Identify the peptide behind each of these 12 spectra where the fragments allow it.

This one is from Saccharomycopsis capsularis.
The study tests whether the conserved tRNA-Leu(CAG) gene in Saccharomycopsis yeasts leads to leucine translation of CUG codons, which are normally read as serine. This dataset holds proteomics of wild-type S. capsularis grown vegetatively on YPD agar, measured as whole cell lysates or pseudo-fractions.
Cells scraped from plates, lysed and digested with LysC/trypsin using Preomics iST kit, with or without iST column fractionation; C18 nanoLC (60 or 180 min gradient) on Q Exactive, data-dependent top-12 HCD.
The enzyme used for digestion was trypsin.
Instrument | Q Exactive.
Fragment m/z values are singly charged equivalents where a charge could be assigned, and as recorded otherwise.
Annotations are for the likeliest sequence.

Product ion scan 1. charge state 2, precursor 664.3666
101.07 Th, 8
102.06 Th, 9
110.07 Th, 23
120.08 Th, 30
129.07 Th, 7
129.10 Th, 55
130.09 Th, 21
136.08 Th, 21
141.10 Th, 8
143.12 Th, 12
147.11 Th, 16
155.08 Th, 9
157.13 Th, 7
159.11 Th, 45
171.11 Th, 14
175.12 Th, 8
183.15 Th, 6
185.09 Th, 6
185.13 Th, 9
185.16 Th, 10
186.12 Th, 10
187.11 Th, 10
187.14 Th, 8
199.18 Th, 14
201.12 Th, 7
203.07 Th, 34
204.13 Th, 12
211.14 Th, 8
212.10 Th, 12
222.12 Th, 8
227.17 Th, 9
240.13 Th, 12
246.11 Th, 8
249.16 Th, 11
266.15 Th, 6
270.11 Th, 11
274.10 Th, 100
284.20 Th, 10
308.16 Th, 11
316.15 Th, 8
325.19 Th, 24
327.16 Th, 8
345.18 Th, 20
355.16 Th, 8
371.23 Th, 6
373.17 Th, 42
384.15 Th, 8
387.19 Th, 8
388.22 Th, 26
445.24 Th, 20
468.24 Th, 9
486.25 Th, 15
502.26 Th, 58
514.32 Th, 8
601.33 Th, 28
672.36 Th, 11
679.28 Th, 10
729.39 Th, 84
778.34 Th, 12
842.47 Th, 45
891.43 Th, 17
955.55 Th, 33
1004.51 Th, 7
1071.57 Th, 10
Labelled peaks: {"int GA-CO": 101.07, "int GA": 129.07, "y1-H2O+": 129.10, "y1-NH3+": 130.09, "int AV-CO": 143.12, "y1+": 147.11, "int AV": 171.11, "int P[+15.9949]A": 185.09, "y2-H2O+": 186.12, "y2-NH3+": 187.11, "int LL-CO": 199.18, "b2+": 203.07, "y2+": 204.13, "int LL": 227.17, "a3+": 246.11, "b3+": 274.10, "int AVL": 284.20, "int VGGP[+15.9949]": 327.16, "a4+": 345.18, "b4-H2O+": 355.16, "b4+": 373.17, "y4+": 388.22, "y5+": 445.24, "b5-H2O+": 468.24, "b5+": 486.25, "y6+": 502.26, "y7+": 601.33, "y8+": 672.36, "y9+": 729.39, "y10+": 842.47, "y11+": 955.55}
Peptide: SDAVLLGAVGGP[+15.9949]AGK (0.75)
Observed mass: 1326.719 Da

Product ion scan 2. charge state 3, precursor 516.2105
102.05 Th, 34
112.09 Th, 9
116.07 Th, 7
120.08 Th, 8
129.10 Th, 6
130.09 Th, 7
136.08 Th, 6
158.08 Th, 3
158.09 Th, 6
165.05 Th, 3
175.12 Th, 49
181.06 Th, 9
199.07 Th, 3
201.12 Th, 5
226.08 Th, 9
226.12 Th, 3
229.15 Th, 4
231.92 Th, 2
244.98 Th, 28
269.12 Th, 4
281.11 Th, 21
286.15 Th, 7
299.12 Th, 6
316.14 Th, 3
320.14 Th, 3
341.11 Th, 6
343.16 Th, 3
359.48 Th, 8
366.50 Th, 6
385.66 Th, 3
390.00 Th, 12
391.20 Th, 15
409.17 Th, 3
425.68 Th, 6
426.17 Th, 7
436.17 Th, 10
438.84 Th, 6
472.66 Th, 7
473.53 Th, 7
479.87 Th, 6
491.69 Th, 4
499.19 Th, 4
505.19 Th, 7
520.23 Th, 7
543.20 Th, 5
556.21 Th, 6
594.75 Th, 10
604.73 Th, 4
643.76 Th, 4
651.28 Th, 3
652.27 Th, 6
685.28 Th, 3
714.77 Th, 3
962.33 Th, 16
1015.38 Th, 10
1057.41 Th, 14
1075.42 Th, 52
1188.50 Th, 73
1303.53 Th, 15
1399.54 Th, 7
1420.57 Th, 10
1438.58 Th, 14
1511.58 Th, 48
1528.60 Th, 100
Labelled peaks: none
Peptide: no confident match
Observed mass: 1545.610 Da

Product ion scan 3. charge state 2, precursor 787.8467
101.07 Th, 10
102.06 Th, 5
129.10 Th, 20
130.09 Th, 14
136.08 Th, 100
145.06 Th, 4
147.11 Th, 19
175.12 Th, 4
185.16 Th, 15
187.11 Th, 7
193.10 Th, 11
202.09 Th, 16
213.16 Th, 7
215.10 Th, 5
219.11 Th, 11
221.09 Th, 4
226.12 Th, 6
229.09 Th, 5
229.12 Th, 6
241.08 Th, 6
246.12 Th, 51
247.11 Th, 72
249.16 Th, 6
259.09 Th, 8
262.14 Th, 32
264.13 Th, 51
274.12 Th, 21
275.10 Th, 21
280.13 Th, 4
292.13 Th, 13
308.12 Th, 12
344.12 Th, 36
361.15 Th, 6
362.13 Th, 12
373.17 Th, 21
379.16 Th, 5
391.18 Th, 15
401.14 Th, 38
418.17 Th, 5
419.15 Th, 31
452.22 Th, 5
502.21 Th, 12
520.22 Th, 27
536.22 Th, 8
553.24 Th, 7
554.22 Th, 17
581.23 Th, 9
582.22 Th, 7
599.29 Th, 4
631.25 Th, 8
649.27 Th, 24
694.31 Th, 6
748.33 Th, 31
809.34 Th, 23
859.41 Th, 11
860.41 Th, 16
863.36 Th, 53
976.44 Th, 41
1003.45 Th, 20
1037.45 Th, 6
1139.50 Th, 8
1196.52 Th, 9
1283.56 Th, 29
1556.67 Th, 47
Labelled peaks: none
Peptide: none found
Observed mass: 1573.679 Da

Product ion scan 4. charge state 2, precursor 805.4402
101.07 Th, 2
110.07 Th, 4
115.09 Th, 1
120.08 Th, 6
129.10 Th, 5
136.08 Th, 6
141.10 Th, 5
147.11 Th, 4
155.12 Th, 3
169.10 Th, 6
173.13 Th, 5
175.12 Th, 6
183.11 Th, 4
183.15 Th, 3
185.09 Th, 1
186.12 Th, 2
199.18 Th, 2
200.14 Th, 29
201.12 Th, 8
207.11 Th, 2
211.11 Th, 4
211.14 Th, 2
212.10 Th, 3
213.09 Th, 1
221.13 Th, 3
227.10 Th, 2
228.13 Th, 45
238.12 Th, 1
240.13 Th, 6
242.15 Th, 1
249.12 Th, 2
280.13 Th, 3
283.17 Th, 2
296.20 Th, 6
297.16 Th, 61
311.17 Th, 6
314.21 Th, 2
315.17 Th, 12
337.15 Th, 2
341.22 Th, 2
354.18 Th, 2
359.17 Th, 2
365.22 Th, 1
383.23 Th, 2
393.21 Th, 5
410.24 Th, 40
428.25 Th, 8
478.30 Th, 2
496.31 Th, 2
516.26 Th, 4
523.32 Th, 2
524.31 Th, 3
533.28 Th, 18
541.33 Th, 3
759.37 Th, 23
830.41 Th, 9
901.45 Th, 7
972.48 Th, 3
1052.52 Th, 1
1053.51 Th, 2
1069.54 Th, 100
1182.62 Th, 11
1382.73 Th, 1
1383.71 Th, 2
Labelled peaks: {"y1-H2O+": 129.10, "y1+": 147.11, "a2+": 199.18, "b3-H2O+": 296.20, "int ISN-H2O": 297.16, "b3+": 314.21, "int ISN": 315.17, "b4-H2O+": 410.24, "b4+": 428.25, "b5-H2O+": 523.32, "b5-NH3+": 524.31, "b5+": 541.33, "y8-NH3+": 1052.52, "y8+": 1069.54, "y9+": 1182.62, "y11+": 1383.71}
Peptide: LISNLEIKLMRNK plus a calcium ion in place of two protons (+37.947 Da), site not determined (0.40)
Observed mass: 1608.866 Da

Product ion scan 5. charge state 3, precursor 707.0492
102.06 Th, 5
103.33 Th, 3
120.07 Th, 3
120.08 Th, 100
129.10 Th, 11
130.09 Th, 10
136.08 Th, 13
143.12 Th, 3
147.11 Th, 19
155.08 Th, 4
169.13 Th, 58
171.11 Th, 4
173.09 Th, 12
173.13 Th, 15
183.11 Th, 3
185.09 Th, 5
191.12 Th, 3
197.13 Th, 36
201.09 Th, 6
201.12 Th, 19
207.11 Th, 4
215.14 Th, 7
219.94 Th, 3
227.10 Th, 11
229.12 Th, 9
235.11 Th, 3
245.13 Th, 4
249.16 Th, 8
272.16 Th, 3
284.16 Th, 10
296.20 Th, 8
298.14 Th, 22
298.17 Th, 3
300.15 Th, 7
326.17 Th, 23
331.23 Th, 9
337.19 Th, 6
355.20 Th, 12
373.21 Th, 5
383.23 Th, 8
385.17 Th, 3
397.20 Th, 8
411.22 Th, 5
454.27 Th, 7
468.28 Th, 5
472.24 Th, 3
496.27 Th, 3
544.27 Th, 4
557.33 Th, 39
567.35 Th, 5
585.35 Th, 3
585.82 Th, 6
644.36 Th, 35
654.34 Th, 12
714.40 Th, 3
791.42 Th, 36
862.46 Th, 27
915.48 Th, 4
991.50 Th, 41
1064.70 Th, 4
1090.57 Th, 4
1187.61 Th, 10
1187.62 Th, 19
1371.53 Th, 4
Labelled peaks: none
Peptide: no reliable match
Observed mass: 2118.126 Da

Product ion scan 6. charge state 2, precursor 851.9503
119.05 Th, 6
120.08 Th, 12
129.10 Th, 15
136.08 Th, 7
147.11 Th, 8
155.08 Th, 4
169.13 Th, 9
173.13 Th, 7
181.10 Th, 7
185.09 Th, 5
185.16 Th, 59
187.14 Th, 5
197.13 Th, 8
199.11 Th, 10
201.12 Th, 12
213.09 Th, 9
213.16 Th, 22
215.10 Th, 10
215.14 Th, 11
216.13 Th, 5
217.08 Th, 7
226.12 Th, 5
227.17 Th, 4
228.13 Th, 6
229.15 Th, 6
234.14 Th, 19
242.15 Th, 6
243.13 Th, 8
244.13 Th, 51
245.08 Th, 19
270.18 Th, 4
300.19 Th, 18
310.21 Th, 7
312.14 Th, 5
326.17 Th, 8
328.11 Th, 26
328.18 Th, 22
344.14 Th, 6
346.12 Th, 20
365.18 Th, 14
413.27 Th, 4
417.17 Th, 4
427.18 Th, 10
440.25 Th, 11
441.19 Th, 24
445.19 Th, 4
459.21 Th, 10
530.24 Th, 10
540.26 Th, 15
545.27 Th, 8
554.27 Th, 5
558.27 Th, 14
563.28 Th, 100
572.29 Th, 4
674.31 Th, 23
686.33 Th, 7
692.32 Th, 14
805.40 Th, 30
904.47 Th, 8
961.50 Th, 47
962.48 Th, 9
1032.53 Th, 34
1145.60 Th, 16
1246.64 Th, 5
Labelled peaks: none
Peptide: unknown
Observed mass: 1701.886 Da

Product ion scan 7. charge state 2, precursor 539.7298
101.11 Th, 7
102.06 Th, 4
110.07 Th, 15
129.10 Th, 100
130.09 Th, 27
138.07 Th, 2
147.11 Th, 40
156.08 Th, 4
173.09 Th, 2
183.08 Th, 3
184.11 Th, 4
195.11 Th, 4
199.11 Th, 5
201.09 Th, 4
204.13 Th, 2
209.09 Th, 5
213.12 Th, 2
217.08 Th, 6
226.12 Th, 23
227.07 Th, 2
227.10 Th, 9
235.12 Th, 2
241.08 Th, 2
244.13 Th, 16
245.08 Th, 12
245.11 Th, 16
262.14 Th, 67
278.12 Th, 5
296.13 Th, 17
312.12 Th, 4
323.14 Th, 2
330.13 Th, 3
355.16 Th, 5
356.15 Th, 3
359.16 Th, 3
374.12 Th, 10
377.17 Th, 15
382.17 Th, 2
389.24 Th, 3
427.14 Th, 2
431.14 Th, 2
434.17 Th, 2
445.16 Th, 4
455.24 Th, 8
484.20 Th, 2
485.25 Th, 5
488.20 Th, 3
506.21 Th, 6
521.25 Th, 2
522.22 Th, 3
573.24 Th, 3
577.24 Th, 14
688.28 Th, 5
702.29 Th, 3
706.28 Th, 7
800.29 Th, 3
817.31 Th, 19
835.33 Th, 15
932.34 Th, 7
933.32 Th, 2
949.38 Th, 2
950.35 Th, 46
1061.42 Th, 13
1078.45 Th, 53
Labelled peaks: none
Peptide: not identified
Observed mass: 1077.445 Da

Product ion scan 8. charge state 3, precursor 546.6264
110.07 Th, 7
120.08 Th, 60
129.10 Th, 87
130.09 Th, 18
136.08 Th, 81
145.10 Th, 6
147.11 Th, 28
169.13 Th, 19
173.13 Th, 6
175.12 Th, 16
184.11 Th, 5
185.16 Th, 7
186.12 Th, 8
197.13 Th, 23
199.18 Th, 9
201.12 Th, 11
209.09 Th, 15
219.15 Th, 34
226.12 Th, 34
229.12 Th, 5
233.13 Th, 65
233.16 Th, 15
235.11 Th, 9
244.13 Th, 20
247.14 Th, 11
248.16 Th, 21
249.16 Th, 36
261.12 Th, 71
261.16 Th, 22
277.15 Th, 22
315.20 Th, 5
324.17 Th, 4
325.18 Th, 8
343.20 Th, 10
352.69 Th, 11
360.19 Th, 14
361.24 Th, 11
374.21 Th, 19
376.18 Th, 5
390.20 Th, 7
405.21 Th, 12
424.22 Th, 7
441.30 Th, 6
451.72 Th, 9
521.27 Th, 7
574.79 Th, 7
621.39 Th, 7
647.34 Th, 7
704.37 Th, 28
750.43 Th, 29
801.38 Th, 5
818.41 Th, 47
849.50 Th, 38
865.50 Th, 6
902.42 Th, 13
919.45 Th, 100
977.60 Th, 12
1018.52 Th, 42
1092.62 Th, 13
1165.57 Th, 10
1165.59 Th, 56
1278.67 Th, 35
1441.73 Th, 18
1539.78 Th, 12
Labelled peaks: {"immonium F": 120.08, "y1-H2O+": 129.10, "y1-NH3+": 130.09, "immonium Y": 136.08, "y1+": 147.11, "a2+": 169.13, "int VT-CO": 173.13, "b2+": 197.13, "int VT": 201.12, "int FV-CO": 219.15, "int PY-CO": 233.13, "int IF-CO": 233.16, "int FV": 247.14, "int YI-CO": 249.16, "int PY": 261.12, "int IF": 261.16, "int YI": 277.15, "y6++": 324.17, "y7++": 352.69, "b3+": 360.19, "int PYI": 374.21, "int YIF": 424.22, "y9-NH3++": 451.72, "int PYIF": 521.27, "y11-NH3++": 574.79, "y6+": 647.34, "y7+": 704.37, "y8-NH3+": 801.38, "y8+": 818.41, "y9-NH3+": 902.42, "y9+": 919.45, "y10+": 1018.52, "y11+": 1165.59, "y12+": 1278.67, "y13+": 1441.73}
Peptide: VPYIFVTNGGGR[+14.0157]SEK (0.45); else VPYIFVTNGGGRSE[+14.0157]K (0.40)
The doubt is over which residue is modified.
Protein: Phosphatidyl synthase (DASC09_042110, A0AAV5QQN8) | Observed mass: 1636.857 Da

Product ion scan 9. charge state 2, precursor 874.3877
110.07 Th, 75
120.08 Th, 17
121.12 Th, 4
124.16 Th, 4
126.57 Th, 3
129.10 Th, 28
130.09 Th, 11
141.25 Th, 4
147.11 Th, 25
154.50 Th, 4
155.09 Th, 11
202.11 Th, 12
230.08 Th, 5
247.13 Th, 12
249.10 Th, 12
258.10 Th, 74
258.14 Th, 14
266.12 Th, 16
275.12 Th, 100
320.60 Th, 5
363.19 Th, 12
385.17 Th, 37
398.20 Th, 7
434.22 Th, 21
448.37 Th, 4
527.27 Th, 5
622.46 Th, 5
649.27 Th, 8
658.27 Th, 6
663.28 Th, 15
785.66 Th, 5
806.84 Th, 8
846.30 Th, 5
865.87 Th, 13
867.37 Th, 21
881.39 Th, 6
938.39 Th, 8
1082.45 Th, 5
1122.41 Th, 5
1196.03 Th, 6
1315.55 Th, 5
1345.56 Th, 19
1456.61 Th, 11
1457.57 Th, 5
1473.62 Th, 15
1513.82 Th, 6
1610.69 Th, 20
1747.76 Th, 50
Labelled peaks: {"immonium H": 110.07, "immonium F": 120.08, "y1-H2O+": 129.10, "y1-NH3+": 130.09, "y1+": 147.11, "int ND": 230.08, "a2+": 247.13, "y2-H2O+": 258.14, "int HQ": 266.12, "b2+": 275.12, "y3+": 363.19, "b3-H2O+": 385.17, "y4+": 434.22, "b5-H2O+": 649.27, "y6+": 663.28, "prec-NH3++": 865.87, "y8+": 867.37, "b7+": 881.39, "y13-NH3+": 1456.61, "y13+": 1473.62, "y14+": 1610.69, "prec+": 1747.76}
Peptide: HHQTYVN[+0.9840]GFNDASEK (0.99)
Bonds covered: 7 of 14 | Protein: Superoxide dismutase (DASC09_019920, A0AAV5QJ74) | Observed mass: 1746.761 Da

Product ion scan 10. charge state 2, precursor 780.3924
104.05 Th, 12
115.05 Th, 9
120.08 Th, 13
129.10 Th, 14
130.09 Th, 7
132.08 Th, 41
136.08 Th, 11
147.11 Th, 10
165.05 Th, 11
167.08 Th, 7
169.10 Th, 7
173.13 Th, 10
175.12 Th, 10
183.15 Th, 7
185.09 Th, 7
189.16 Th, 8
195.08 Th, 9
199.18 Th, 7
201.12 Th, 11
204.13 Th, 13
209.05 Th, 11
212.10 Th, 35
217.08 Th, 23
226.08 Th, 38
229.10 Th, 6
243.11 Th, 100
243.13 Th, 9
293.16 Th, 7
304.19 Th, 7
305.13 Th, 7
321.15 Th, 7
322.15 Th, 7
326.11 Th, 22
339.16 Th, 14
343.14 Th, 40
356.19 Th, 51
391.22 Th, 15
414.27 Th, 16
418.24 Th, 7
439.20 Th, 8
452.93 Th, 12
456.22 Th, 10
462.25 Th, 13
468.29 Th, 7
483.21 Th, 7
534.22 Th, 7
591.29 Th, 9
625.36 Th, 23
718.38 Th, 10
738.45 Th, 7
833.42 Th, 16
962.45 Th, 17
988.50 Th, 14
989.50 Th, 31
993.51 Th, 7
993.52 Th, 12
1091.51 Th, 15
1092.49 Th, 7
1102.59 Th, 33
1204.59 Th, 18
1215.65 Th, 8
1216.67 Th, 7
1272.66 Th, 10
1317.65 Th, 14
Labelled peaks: none
Peptide: unassigned
Observed mass: 1558.770 Da

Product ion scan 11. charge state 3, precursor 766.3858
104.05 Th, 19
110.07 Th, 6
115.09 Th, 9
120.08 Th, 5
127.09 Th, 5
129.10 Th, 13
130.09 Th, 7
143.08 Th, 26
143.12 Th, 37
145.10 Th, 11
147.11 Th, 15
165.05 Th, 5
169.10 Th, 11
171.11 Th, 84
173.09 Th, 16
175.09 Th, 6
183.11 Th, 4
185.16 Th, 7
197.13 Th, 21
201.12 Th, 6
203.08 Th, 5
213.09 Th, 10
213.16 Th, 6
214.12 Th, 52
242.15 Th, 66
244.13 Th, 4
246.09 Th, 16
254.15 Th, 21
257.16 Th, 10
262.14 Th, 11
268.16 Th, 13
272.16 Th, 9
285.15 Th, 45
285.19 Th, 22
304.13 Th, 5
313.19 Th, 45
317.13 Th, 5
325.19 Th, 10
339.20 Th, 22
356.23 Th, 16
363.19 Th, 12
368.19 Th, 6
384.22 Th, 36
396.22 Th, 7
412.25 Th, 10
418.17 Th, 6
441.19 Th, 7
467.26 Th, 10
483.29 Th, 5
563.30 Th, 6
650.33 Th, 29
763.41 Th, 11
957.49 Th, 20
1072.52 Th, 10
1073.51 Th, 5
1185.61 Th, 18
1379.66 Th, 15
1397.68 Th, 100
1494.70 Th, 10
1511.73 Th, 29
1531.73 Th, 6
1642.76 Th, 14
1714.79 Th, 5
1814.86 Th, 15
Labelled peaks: {"a2+": 115.09, "y1-H2O+": 129.10, "y1-NH3+": 130.09, "b2+": 143.08, "y1+": 147.11, "b3+": 214.12, "int AAV": 242.15, "y2-H2O+": 244.13, "a4+": 257.16, "y2+": 262.14, "b4+": 285.15, "int KSP": 313.19, "a5+": 356.23, "b5+": 384.22, "b6+": 483.29, "b18-NH3+": 1642.76}
Peptide: AAAAVVADSQKSPSSDSSSSKADK isolated at M+3 (0.90)
Bonds covered: 7 of 23 | Protein: Alpha-1,2-mannosyltransferase (DASC09_046220, A0AAV5QSB1) | Observed mass: 2296.136 Da (M+3 peak)

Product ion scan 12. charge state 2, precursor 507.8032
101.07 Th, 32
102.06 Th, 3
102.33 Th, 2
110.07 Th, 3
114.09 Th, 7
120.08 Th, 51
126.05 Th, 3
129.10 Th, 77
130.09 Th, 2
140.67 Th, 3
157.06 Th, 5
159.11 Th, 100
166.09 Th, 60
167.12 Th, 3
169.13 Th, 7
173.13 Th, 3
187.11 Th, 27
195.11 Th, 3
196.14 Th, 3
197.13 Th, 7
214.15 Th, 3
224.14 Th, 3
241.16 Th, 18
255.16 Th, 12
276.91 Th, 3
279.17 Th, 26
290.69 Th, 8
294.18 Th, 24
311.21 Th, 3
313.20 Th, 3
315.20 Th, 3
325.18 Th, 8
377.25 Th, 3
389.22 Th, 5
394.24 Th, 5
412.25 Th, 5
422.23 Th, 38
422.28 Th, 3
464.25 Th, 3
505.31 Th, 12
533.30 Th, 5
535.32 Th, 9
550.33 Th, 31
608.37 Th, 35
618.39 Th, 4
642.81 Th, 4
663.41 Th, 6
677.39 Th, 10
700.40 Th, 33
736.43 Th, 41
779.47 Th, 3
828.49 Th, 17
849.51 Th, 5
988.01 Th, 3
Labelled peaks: {"immonium Q": 101.07, "immonium F": 120.08, "a2+": 159.11, "y1+": 166.09, "int PV-CO": 169.13, "b2+": 187.11, "int PP": 195.11, "int PV": 197.13, "b5++": 255.16, "y2+": 279.17, "int PPV": 294.18, "b3+": 315.20, "int PVQ": 325.18, "y3-H2O+": 389.22, "b4-H2O+": 394.24, "b4+": 412.25, "int PPVQL": 535.32, "b6+": 608.37, "y6+": 700.40, "b7+": 736.43, "y7+": 828.49, "b8+": 849.51}
Peptide: SVKPPVQLF (0.99)
Bonds covered: 7 of 8 | Protein: ATP synthase subunit 5, mitochondrial (DASC09_032150, A0AAV5QLQ5) | Observed mass: 1013.592 Da | Cleavage: one end was not made by the enzyme